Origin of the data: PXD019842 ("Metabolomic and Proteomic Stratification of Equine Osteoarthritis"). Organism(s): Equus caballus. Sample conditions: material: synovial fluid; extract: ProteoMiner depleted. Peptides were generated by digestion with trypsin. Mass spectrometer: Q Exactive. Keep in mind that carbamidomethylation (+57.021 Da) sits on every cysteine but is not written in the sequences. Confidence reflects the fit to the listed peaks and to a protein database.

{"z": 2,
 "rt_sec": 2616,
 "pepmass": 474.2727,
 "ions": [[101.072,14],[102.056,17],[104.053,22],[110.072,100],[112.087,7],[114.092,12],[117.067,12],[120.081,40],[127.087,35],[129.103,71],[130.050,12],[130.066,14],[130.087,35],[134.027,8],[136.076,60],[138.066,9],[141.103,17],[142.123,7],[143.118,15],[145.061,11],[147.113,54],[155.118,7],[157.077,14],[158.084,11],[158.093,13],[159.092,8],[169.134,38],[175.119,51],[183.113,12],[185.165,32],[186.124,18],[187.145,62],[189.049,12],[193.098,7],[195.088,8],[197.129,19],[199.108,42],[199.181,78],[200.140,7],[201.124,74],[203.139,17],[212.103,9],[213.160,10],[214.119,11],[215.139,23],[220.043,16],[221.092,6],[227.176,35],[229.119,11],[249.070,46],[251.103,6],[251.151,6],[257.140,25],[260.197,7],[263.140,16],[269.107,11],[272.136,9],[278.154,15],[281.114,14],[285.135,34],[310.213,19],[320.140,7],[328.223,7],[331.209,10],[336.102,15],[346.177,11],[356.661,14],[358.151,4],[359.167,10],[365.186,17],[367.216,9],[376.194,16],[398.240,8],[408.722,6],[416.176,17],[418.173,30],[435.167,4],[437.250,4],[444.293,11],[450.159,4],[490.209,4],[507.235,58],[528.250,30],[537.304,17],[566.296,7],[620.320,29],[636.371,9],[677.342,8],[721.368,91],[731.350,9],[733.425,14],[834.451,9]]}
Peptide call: LLTIMSNR [99%]
Mods: none; Mass error: +4.1 ppm; Explained intensity: 25%; Bonds covered: 6 of 7; Source protein: Vitamin D-binding protein (GC, F6T0P6); Residues: 225-232; Neutral mass: 946.531 Da; Specificity: one end was not made by the enzyme
What each peak is:
- 721.368: y6
- 199.181: a2
- 507.235: y4
- 175.119: y1
- 227.176: b2
- 620.320: y5
- 104.053: immonium M
- 310.213: b3-H2O
- 376.194: y3
- 158.093: y1-NH3
- 346.177: internal TIM
- 359.167: y3-NH3
- 272.136: y2-NH3
- 834.451: y7
- 328.223: b3
- 112.087: immonium R-NH3
- 408.722: y7-H2O²⁺
- 490.209: y4-NH3